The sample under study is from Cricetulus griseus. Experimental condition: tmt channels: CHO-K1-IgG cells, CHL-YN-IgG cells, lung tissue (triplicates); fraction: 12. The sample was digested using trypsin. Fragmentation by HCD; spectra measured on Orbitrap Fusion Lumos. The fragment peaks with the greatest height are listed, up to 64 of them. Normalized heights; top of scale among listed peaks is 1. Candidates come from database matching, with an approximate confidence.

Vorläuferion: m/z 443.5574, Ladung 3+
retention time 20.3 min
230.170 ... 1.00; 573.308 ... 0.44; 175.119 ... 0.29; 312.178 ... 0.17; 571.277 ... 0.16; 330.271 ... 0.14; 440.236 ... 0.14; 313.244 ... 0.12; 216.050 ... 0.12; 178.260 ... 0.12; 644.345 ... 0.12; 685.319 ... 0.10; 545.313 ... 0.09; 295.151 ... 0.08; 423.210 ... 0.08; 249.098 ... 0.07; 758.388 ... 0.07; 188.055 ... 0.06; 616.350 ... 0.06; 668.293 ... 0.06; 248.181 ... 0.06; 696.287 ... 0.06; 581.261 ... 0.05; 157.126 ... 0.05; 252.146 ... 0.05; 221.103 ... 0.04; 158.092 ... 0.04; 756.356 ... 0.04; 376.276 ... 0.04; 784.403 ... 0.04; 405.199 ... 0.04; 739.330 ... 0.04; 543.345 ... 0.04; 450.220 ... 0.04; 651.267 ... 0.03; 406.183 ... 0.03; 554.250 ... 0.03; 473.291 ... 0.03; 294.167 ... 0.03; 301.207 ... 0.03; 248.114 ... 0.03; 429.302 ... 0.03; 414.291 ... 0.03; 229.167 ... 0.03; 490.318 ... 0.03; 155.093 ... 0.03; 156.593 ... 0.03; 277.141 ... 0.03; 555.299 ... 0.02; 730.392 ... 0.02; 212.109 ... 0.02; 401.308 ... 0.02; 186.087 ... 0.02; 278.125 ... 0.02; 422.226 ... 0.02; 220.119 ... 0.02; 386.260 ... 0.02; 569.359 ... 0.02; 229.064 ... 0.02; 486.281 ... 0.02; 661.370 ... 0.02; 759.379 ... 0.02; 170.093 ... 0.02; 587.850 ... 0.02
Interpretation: (tmt)-DK(succ)ANMQHR (prob. 90%)
Modifications: a TMT 6/10/11-plex tag on the N-terminus and succinylation on K2
Formula: C51[13C]4H90N17[15N]O18S
Calculated mass: 1327.6506 Da
Precursor error: -0.2 ppm
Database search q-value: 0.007
Order not fixed by the main ion series: D1-K2
Fragment ions:
230.170 ... 1.00 tag ion; 573.308 ... 0.44 b2; 175.119 ... 0.29 y1; 312.178 ... 0.17 y2; 571.277 ... 0.16 y4; 330.271 ... 0.14 ?; 440.236 ... 0.14 y3; 313.244 ... 0.12 ?; 216.050 ... 0.12 ?; 178.260 ... 0.12 ?; 644.345 ... 0.12 b3; 685.319 ... 0.10 y5; 545.313 ... 0.09 a2; 295.151 ... 0.08 y2-NH3; 423.210 ... 0.08 y3-NH3; 249.098 ... 0.07 ?; 758.388 ... 0.07 b4; 188.055 ... 0.06 ?; 616.350 ... 0.06 a3; 668.293 ... 0.06 y5-NH3; 248.181 ... 0.06 ?; 696.287 ... 0.06 ?; 581.261 ... 0.05 ?; 157.126 ... 0.05 ?; 252.146 ... 0.05 ?; 221.103 ... 0.04 ?; 158.092 ... 0.04 y1-NH3; 756.356 ... 0.04 y6; 376.276 ... 0.04 ?; 784.403 ... 0.04 ?; 405.199 ... 0.04 ?; 739.330 ... 0.04 y6-NH3; 543.345 ... 0.04 ?; 450.220 ... 0.04 ?; 651.267 ... 0.03 ?; 406.183 ... 0.03 ?; 554.250 ... 0.03 y4-NH3; 473.291 ... 0.03 ?; 294.167 ... 0.03 y2-H2O; 301.207 ... 0.03 ?; 248.114 ... 0.03 ?; 429.302 ... 0.03 ?; 414.291 ... 0.03 ?; 229.167 ... 0.03 ?; 490.318 ... 0.03 ?; 155.093 ... 0.03 ?; 156.593 ... 0.03 y2++; 277.141 ... 0.03 ?; 555.299 ... 0.02 b2-H2O; 730.392 ... 0.02 a4; 212.109 ... 0.02 y3-NH3++; 401.308 ... 0.02 ?; 186.087 ... 0.02 internal AN; 278.125 ... 0.02 ?; 422.226 ... 0.02 y3-H2O; 220.119 ... 0.02 ?; 386.260 ... 0.02 ?; 569.359 ... 0.02 ?; 229.064 ... 0.02 ?; 486.281 ... 0.02 ?; 661.370 ... 0.02 ?; 759.379 ... 0.02 ?; 170.093 ... 0.02 ?; 587.850 ... 0.02 ?